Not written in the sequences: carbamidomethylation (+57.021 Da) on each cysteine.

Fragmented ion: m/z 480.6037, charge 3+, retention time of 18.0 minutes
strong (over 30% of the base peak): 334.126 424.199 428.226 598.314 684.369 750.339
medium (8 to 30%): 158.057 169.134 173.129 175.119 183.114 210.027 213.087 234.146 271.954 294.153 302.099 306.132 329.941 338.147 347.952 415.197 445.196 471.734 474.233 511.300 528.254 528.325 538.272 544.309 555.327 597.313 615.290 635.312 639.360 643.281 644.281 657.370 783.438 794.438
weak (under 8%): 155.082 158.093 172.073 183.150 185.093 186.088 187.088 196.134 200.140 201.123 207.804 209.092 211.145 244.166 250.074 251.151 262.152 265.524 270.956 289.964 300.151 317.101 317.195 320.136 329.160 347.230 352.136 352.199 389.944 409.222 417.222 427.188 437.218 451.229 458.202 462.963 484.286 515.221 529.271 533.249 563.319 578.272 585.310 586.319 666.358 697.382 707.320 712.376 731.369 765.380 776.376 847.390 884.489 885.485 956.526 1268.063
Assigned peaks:
234.146  y2+
320.136  EAH-H2O internal
338.147  EAH internal
347.230  y3+
409.222  AHLS internal
428.226  b4+
437.218  VEAH internal
451.229  EAHL internal
484.286  y4+
555.327  y5+
639.360  b6-H2O+
657.370  b6+
666.358  y6-H2O+
684.369  y6+
783.438  y7+
884.489  y8+
885.485  b8+
956.526  b9+
Interpretation: EAARKTVEAHLSK - near certain
Mods: none | Molecular formula: C61H106N20O20 | Calculated mass: 1438.7892 Da | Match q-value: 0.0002 | From protein: Uncharacterized protein (CHLRE_10g452450v5, A0A2K3DB95) | Residues: 340-352 | Species: Chlamydomonas reinhardtii

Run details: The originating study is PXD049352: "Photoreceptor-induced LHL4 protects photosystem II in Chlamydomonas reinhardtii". Sample organism: Chlamydomonas reinhardtii. Proteins were cut into peptides with trypsin. Instrument | Orbitrap Exploris 480.